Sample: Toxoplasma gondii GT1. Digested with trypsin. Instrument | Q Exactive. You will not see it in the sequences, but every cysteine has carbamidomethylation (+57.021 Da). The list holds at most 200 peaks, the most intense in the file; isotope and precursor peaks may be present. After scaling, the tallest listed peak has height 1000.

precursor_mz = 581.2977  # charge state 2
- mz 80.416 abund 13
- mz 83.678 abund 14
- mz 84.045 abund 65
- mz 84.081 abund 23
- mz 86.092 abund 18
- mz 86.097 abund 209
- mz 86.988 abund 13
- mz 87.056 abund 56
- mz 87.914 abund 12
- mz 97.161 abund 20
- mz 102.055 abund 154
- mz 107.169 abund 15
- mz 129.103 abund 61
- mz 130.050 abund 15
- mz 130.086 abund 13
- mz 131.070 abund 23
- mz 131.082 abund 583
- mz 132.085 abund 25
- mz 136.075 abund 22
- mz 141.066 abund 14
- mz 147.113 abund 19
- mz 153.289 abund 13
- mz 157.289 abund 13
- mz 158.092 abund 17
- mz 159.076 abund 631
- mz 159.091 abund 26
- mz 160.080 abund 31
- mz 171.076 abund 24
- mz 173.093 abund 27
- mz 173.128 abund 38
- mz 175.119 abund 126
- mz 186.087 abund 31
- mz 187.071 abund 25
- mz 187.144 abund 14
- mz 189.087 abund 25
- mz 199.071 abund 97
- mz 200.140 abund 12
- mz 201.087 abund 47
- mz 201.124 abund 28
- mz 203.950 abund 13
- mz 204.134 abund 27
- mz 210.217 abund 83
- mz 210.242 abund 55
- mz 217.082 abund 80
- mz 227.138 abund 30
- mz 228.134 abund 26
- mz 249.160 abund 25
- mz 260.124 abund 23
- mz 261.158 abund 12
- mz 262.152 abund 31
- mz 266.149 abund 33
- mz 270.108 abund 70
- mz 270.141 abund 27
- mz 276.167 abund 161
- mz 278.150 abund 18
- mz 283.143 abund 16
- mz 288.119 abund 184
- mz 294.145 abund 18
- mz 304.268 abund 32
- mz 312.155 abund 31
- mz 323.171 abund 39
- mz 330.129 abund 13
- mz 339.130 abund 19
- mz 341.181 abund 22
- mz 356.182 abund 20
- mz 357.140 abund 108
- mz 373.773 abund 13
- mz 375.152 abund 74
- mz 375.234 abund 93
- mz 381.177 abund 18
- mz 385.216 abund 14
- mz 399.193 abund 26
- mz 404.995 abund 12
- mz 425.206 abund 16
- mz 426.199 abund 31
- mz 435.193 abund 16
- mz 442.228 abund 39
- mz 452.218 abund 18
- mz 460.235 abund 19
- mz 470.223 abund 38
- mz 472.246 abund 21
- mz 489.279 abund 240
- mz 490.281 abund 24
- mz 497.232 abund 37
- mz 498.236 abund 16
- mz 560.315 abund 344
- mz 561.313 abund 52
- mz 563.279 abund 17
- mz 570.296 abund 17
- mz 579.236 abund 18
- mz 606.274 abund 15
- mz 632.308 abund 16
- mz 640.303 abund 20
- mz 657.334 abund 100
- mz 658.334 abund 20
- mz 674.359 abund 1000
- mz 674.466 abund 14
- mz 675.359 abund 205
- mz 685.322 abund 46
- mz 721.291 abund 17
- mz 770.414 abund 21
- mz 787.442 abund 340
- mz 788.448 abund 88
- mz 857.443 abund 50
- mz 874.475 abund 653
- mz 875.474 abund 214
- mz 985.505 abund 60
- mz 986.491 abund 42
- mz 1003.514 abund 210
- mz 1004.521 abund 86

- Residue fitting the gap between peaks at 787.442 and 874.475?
  Observed 87.033, residue mass 87.032, matched to serine (S).

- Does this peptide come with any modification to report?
  No, there is none to report.

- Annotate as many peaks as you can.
  - y1, 175.119
- y2, 276.167
- y3, 375.234
- y4, 489.279
- y5, 560.315
- y6, 674.359
- y7, 787.442
- y8, 874.475
- y9, 1003.514
- b2, 159.076
- b3, 288.119
- b4, 375.152
- y1-NH3, 158.092
- y6-NH3, 657.334
- y7-NH3, 770.414
- y7-H2O++, 385.216
- y8-NH3, 857.443
- y9-H2O, 985.505
- y9-NH3, 986.491
- b2-H2O, 141.066
- b3-H2O, 270.108
- b4-H2O, 357.140
- b5-H2O, 470.223
- a2, 131.082
- a3, 260.124
- internal AE-CO, 173.093
- internal SL-CO, 173.128
- internal NA, 186.087
- internal ES-CO, 189.087
- internal ES-H2O, 199.071
- internal LN-CO, 200.140
- internal AE, 201.087
- internal SL, 201.124
- internal ES, 217.082
- internal LN, 228.134
- immonium E-H2O, 84.045
- immonium L/I, 86.097
- immonium N, 87.056
- immonium E, 102.055
- a2 isotope, 132.085
- b2 isotope, 160.080
- y4 isotope, 490.281
- y6-NH3 isotope, 658.334
- y6 isotope, 675.359
- y7 isotope, 788.448
- y8 isotope, 875.474
- y9 isotope, 1004.521

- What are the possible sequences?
  SAESLNANVTR
Estimated probability: 99%

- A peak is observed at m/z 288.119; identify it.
  Peak m/z 288.119 -> b3: the first 3 residues (SAE), charge 1+.

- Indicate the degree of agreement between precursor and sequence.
  +2.0 ppm, based on a calculated m/z of 581.2966.